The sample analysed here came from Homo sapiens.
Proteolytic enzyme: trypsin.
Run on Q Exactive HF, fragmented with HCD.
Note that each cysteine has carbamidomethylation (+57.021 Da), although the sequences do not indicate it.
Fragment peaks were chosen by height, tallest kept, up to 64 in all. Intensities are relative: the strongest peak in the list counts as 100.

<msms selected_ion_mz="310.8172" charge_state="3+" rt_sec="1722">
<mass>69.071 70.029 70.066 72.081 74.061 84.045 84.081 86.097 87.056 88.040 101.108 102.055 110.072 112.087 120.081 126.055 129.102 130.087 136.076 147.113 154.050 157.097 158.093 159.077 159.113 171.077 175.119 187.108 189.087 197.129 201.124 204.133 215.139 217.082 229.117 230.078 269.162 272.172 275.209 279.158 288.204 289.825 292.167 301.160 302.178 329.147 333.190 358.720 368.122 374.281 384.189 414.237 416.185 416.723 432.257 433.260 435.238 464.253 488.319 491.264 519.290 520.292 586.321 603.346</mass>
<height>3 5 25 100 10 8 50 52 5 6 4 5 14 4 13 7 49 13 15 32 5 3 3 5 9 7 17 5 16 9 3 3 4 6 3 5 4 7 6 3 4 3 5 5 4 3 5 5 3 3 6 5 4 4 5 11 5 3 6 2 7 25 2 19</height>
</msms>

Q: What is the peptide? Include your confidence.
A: VDDHLM[Oxidation]GK, very high, 99%

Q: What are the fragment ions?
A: imm V 72.081, y1++ 74.061, imm K-NH3 84.081, imm L/I 86.097, imm D 88.040, imm K 101.108, imm H 110.072, y1-H2O 129.102, y1-NH3 130.087, y1 147.113, a2 187.108, y2 204.133, y5-CH4SO++ 269.162, y5++ 301.160, internal DDH 368.122, y7-CH4SO++ 384.189, y7++ 416.185, y4 464.253

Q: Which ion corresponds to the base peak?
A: The ion imm V accounts for m/z 72.081: the immonium ion of valine.

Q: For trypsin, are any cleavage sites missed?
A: Zero missed sites.